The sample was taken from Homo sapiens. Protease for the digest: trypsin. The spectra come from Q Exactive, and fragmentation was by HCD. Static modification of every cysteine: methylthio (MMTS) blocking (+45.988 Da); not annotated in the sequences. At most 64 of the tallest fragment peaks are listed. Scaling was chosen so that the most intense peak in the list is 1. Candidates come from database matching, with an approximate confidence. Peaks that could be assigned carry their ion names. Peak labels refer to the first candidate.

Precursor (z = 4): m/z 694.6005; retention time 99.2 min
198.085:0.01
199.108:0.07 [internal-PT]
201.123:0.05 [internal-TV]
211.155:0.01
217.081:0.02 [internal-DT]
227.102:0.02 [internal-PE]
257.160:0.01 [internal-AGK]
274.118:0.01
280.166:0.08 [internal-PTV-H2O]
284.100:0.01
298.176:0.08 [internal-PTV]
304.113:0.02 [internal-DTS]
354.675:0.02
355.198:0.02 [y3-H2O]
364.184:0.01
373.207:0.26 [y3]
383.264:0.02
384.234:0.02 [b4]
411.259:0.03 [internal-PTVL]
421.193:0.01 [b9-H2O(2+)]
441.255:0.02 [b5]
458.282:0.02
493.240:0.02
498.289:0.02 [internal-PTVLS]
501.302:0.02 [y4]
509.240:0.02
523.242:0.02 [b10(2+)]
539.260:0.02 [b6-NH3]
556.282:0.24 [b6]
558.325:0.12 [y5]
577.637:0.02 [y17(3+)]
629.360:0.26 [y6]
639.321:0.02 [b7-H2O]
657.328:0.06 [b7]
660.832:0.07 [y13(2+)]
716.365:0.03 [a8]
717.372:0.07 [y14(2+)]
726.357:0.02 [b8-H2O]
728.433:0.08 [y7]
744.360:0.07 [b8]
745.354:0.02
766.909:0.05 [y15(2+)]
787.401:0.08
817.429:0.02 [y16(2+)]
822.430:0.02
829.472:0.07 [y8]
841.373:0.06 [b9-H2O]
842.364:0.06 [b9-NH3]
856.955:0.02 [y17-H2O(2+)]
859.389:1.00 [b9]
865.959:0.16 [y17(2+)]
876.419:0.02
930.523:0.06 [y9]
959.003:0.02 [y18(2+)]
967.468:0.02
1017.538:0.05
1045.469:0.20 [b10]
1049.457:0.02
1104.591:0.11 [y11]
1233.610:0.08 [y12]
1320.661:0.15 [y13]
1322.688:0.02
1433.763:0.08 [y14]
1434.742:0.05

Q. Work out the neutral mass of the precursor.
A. Take the m/z, subtract 1.00728, multiply what remains by 4, and you get 2774.373 Da.

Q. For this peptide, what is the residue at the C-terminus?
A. K (lysine).

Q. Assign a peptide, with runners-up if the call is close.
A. {"RVGAGDTSDWPTVLSESSTTVAGKPEK": "99%"}

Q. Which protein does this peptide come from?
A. Spindlin interactor and repressor of chromatin-binding protein (SPINDOC, Q9BUA3), residues 351 to 377.

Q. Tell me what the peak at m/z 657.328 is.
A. The peak at m/z 657.328 is the ion b7, which here means the first 7 residues (RVGAGDT), charge 1+.

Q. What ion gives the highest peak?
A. For m/z 859.389, the assignment is b9: the first 9 residues (RVGAGDTSD), charge 1+.